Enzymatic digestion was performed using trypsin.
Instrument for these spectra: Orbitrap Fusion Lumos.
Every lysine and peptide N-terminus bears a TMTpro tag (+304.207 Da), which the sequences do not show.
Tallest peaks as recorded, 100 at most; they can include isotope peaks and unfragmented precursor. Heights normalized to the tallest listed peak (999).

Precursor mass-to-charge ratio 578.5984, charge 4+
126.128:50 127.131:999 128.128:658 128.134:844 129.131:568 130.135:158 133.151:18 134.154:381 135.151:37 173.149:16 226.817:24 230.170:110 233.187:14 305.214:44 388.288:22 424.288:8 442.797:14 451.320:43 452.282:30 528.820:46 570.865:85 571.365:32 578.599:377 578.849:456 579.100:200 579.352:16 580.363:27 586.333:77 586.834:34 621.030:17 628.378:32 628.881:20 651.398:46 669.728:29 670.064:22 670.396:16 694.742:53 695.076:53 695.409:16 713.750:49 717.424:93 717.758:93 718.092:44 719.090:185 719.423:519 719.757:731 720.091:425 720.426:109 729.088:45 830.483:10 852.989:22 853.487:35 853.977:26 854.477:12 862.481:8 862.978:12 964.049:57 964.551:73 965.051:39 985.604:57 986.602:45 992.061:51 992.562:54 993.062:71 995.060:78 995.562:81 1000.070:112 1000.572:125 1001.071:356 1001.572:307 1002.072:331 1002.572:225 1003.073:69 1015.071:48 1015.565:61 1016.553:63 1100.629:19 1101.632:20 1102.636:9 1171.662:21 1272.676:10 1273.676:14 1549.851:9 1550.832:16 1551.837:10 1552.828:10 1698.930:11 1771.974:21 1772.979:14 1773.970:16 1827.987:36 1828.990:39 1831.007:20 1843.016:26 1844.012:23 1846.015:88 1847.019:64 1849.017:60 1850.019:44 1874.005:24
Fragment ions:
y1+ +K 451.320
y2+ +E 580.363
y3+ +A 651.398
y5++ +GK 570.865
y6++ +D 628.378
b1+ +F 452.282
b2++ +K 442.797
b4++ +GD 528.820
b5+ +D 1171.662
b5++ 586.333
b9+++ 621.030
a1+ 424.288
p++++ 578.599
intact tag 305.214
reporter ion 126.128
reporter ion 127.131
reporter ion 128.128
reporter ion 128.134
reporter ion 129.131
reporter ion 130.135
reporter ion 133.151
reporter ion 134.154
reporter ion 135.151
y5++ isotope 571.365
p++++ isotope 578.849
p++++ 2nd isotope 579.100
p++++ 3rd isotope 579.352
b5++ isotope 586.834
y6++ isotope 628.881
Possible peptides: {"FKGDDGKAEK": "90%"}
PTMs: only the fixed ones; Theoretical neutral mass: 2310.3690 Da; Precursor error: -1.9 ppm; Measured neutral mass: 2310.364 Da; Stretches of unproven order: G3-D4, G6-K7